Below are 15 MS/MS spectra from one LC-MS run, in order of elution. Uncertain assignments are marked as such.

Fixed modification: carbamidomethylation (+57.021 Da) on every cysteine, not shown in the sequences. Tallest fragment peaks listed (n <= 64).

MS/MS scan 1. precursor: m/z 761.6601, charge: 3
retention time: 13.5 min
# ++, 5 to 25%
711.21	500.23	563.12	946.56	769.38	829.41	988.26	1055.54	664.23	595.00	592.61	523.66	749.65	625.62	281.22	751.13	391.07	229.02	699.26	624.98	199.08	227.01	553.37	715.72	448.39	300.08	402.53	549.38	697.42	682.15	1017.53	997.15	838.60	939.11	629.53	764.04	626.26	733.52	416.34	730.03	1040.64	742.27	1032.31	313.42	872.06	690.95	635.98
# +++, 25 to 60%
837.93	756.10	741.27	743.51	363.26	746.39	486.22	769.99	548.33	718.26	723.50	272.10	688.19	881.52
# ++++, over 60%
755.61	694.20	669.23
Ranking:
  DSSTMSHTVACGGGGDHSHQVR (prob. 0.99)
Peak identities:
755.61 → p-H2O^3
694.20 → b15-H2O^2 or y20^3
669.23 → y13^2
837.93 → y16^2
746.39 → b7
272.10 → b3-H2O
881.52 → y17^2
769.38 → y15^2
391.07 → b4
1017.53 → b10
626.26 → y5

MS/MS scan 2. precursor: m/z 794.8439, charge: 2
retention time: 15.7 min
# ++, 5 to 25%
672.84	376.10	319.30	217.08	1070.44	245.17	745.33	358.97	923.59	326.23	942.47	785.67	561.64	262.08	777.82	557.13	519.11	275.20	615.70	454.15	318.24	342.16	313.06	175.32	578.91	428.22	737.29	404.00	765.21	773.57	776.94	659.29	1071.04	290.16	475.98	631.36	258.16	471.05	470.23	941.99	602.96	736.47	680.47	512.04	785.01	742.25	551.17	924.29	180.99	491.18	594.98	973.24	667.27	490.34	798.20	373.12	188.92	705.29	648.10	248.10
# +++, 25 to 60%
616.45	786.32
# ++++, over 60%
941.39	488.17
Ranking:
  DENCEPVEKPEDK (prob. 0.99)
Peak identities:
941.39 → y8
488.17 → y4
616.45 → y5
672.84 → y11^2
217.08 → a2
1070.44 → y9
245.17 → b2
745.33 → y6 or b6
358.97 → b3
785.67 → p-H2O^2
262.08 → y2
519.11 → b4
615.70 → y10^2
342.16 → b3-NH3
737.29 → y12^2
470.23 → y4-H2O
924.29 → y8-NH3
491.18 → a4
973.24 → b8
648.10 → b5

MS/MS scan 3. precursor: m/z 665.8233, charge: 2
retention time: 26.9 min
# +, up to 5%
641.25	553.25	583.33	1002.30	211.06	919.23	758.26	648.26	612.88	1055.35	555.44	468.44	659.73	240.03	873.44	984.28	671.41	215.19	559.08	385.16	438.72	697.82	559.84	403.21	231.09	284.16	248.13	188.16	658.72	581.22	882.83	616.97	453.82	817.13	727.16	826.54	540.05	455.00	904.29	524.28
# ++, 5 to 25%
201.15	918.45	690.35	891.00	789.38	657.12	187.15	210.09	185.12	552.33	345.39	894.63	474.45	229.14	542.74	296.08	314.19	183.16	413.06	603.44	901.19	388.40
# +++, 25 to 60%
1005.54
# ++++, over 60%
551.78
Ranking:
  EVPSEVSEEPTK (prob. 0.99)
Peak identities:
551.78 → y10^2
1005.54 → y9
201.15 → a2
918.45 → y8
690.35 → y6
789.38 → y7
657.12 → p-H2O^2
345.39 → y3
474.45 → y4
229.14 → b2
542.74 → y10-H2O^2
603.44 → y5
641.25 → b6
385.16 → a4
231.09 → y2-NH3
248.13 → y2
524.28 → b5-H2O

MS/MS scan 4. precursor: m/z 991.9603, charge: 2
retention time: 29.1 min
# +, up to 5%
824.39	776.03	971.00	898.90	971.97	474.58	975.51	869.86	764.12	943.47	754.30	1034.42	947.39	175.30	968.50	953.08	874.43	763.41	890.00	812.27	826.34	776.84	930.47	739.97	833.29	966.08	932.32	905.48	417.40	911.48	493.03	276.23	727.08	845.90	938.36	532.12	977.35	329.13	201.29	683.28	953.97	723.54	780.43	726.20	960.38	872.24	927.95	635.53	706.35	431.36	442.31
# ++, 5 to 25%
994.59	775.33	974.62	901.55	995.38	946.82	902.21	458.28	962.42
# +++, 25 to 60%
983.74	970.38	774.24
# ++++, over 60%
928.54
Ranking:
  TSLRPQTFYDGSHCSAR (prob. 0.90)
Peak identities:
774.24 → y7
775.33 → y7 M+1
458.28 → b4
1034.42 → y9-H2O
175.30 → y1
763.41 → y13^2

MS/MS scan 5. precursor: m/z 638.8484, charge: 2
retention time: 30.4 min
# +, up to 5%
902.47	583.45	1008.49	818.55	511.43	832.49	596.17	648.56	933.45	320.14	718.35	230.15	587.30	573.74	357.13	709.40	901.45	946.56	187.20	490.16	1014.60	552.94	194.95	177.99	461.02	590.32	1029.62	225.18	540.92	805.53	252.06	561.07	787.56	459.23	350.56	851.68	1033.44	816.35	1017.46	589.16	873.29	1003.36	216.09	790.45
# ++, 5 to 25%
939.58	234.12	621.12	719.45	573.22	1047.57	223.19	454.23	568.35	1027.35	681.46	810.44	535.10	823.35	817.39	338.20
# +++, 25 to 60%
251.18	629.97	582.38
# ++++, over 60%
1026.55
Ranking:
  LHSEELGGPPLK (prob. 0.99)
Peak identities:
1026.55 → y10
251.18 → b2
629.97 → p-H2O^2
582.38 → y11^2
939.58 → y9
234.12 → b2-NH3
573.22 → y11-H2O^2
223.19 → a2
454.23 → y4
568.35 → y6
1027.35 → y10 M+1
681.46 → y7
810.44 → y8
823.35 → b8
338.20 → b3
902.47 → b9-H2O
1008.49 → y10-H2O
511.43 → y5
320.14 → b3-H2O
357.13 → y3
709.40 → b6
1017.46 → b10

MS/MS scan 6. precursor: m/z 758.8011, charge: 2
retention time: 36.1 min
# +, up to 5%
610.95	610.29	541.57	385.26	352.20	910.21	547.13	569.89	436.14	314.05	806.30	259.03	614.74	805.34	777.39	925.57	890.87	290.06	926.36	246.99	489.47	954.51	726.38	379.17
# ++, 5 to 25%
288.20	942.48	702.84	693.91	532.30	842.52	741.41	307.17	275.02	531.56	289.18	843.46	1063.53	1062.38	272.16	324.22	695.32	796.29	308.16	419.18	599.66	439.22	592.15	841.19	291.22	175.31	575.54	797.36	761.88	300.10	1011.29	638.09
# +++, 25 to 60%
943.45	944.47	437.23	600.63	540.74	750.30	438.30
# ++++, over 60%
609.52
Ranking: not identified

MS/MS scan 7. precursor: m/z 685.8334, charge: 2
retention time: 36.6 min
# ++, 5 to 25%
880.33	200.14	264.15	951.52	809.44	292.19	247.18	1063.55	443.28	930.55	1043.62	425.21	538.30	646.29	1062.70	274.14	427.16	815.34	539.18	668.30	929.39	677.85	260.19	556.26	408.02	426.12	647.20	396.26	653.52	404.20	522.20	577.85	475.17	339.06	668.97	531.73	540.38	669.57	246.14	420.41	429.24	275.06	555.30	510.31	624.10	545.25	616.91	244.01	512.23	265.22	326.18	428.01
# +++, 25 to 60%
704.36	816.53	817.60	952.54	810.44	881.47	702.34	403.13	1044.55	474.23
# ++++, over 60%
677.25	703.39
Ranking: unidentified

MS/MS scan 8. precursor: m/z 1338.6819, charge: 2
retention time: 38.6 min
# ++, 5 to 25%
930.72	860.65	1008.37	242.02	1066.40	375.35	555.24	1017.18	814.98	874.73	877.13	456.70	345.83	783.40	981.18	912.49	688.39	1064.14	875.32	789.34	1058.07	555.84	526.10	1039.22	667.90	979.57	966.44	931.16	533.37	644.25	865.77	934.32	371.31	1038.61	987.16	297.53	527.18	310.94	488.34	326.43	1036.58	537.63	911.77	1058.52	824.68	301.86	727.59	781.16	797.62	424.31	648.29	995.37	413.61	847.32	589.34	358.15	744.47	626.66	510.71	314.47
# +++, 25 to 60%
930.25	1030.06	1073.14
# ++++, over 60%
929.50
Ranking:
  TSASGEEANSRPVVQPHPSGSLIIDK (prob. 0.90)
Peak identities:
929.50 → y9
242.02 → b3-H2O
1066.40 → y10
375.35 → y3
912.49 → y9-NH3
688.39 → y6
533.37 → b6
644.25 → b7-H2O
934.32 → b10
488.34 → y4
727.59 → y7-H2O
847.32 → b9
358.15 → y3-NH3

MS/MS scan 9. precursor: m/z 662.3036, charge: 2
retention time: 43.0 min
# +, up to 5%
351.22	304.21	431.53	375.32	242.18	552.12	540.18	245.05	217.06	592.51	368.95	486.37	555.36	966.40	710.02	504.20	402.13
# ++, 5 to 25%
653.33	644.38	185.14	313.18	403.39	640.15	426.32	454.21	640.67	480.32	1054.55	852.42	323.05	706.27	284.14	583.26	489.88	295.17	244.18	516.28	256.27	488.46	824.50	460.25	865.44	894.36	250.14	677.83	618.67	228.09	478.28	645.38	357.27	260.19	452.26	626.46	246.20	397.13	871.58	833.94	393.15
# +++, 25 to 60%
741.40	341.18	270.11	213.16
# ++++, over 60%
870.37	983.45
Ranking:
  GEPGDASLGFSMR (prob. 0.90)
Peak identities:
983.45 → y9
341.18 → b4
653.33 → p-H2O^2
313.18 → a4
323.05 → b4-H2O
284.14 → b3
256.27 → a3
393.15 → y3
375.32 → y3-H2O
540.18 → y4
966.40 → y9-NH3

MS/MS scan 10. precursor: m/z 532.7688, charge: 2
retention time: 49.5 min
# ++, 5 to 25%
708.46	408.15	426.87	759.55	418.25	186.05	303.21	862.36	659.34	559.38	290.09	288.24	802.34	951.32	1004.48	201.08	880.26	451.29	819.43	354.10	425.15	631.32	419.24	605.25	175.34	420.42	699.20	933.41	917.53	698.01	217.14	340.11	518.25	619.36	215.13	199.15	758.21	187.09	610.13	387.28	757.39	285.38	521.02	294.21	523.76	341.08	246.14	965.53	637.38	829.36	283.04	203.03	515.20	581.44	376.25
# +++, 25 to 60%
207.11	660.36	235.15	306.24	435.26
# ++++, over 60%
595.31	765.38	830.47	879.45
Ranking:
  ANNGICFLR (prob. 0.99)
Peak identities:
595.31 → y4
765.38 → y6
879.45 → y7
435.26 → y3
708.46 → y5
418.25 → y3-NH3
186.05 → b2
288.24 → y2
880.26 → y7 M+1
340.11 → b4-NH3
523.76 → p-H2O^2
283.04 → b3-NH3

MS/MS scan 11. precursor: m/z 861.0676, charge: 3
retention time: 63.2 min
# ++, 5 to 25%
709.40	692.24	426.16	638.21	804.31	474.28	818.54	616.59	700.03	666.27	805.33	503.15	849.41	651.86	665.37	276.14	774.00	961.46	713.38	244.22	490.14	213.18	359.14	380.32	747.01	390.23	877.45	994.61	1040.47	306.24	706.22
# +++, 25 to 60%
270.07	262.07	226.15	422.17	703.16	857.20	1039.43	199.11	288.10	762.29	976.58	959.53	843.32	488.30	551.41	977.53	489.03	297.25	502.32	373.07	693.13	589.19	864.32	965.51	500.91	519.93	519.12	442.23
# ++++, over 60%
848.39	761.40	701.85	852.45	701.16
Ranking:
  DTAATFQSVDGSPQAEQSPLESTSK (prob. 0.90)
Peak identities:
848.39 → y8
761.40 → y7
701.16 → y13^2
270.07 → b3-H2O
422.17 → y4
703.16 → b14^2
199.11 → b2-H2O
288.10 → b3
762.29 → y7 M+1
976.58 → y9
959.53 → b19^2
551.41 → y5
442.23 → b5-H2O
804.31 → b8-H2O
849.41 → y8 M+1
276.14 → y5^2
359.14 → b4

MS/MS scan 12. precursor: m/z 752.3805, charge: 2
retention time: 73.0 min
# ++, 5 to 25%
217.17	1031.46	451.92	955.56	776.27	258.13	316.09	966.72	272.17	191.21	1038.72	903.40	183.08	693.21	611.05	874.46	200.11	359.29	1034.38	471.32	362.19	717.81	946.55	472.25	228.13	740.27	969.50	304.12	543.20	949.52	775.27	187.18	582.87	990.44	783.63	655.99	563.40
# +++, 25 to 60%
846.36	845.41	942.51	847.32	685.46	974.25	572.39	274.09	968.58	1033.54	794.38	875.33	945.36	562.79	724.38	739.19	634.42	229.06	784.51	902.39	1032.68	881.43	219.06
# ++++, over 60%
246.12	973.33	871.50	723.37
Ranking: none found

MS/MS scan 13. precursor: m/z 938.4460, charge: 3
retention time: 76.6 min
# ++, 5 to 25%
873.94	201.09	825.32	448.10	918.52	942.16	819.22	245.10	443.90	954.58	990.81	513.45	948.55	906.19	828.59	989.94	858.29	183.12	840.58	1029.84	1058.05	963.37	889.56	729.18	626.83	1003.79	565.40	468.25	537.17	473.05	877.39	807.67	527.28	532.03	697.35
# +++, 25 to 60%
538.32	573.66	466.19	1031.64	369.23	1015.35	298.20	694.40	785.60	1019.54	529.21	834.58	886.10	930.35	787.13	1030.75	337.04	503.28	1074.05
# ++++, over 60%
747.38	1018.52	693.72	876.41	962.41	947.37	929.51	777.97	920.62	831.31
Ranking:
  ATREDEEMLALPAPAEAAAESENLER (prob. 0.90)
Peak identities:
747.38 → y6
1018.52 → y9
693.72 → y13^2
876.41 → y7
962.41 → b8
947.37 → y8
777.97 → y15^2
831.31 → b7
538.32 → b9^2
1019.54 → y9 M+1
834.58 → y16^2
948.55 → y8 M+1
963.37 → b8 M+1
889.56 → b17-H2O^2
877.39 → y7 M+1

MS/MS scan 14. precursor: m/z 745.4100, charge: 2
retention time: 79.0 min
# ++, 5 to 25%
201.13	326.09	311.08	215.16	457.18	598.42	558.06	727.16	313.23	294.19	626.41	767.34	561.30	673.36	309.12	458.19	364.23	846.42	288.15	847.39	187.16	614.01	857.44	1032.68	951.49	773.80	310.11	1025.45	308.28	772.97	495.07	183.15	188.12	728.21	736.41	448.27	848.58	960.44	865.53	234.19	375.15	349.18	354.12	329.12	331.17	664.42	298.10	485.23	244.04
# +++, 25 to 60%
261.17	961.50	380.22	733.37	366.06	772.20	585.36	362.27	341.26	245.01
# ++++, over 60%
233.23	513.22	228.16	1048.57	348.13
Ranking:
  GGIITSDIGDLTLSK (prob. 0.99)
Peak identities:
228.16 → b3
1048.57 → y10
961.50 → y9
733.37 → y7
341.26 → b4
313.23 → a4
626.41 → b7-H2O
561.30 → y5
846.42 → y8
736.41 → p-H2O^2
448.27 → y4
234.19 → y2

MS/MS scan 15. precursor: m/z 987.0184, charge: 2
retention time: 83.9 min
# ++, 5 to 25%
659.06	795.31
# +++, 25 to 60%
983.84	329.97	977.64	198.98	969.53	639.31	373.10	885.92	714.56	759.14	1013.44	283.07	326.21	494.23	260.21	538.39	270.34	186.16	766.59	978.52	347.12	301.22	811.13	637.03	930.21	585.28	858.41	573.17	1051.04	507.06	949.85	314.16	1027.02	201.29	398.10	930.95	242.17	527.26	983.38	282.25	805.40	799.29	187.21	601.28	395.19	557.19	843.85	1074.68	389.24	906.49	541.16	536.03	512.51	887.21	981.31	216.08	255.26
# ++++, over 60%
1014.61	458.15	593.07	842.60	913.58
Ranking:
  SGGQQSQNTATAGAILDILK (prob. 0.90)
Peak identities:
1014.61 → y10
458.15 → b5
842.60 → y8
913.58 → y9
329.97 → b4
373.10 → y3
714.56 → y6
260.21 → y2
242.17 → y2-H2O
527.26 → b6-H2O
601.28 → y5

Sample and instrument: Taxon: Mus musculus. Sample conditions: material: oncogene-expressing (E1A, HRas G12V) mouse embryonic fibroblasts; genotype: control shRNA (Renilla); medium: DMEM with 10% FBS. Peptides were produced with trypsin as the protease. The mass spectrometer used was Orbitrap Eclipse, with HCD as the fragmentation method. Fragments were measured at unit resolution, so match them within 0.5 m/z.